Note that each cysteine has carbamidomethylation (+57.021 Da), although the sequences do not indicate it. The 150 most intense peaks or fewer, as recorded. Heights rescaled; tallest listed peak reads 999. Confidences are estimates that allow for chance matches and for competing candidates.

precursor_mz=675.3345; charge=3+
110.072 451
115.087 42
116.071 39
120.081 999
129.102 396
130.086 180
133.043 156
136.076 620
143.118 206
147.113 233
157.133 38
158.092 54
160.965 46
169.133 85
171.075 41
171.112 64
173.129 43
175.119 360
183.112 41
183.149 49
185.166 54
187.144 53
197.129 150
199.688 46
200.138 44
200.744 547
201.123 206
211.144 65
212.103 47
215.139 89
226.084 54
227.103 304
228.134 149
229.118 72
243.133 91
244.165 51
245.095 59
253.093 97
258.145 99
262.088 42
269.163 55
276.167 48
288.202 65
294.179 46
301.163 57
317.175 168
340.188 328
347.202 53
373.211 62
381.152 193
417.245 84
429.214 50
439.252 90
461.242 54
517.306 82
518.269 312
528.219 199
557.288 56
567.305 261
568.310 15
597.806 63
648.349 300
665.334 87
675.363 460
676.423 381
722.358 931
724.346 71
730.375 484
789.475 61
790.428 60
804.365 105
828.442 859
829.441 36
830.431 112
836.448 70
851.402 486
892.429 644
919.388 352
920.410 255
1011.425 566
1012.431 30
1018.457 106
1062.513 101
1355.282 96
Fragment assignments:
| m/z | ion |
|---|---|
| 175.119 | y1 |
| 276.167 | y2 |
| 347.202 | y3 |
| 461.242 | y4 |
| 518.269 | y5 |
| 665.334 | y6 |
| 722.358 | y7 |
| 851.402 | y8 |
| 1011.425 | y9 |
| 171.112 | b2 |
| 158.092 | y1-NH3 |
| 143.118 | a2 |
| 340.188 | PEI internal |
| 439.252 | VPEI internal |
| 730.375 | PEIVQY internal |
| 120.081 | Imm-F |
| 133.043 | Imm-C(cam) |
| 136.076 | Imm-Y |
| 1012.431 | y9 13C |
ID: AVPEIVQYLCEGFGNATR [secure, 99%]
Mods: only the fixed ones | Formula: C89H138N24O28S | Theoretical neutral mass: 2022.9833 Da | Bond coverage: 10 of 17 | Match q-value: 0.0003 | From protein: Serine/threonine-protein phosphatase 2A activator (LOC409443, A0A7M7MKA2) | Position in protein: 123-140 | Measured neutral mass: 2022.982 Da

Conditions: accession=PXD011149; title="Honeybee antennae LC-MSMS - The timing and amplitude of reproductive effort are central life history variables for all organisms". The sample was obtained from Apis mellifera. Proteins were cut into peptides with trypsin. Data were collected on Q Exactive.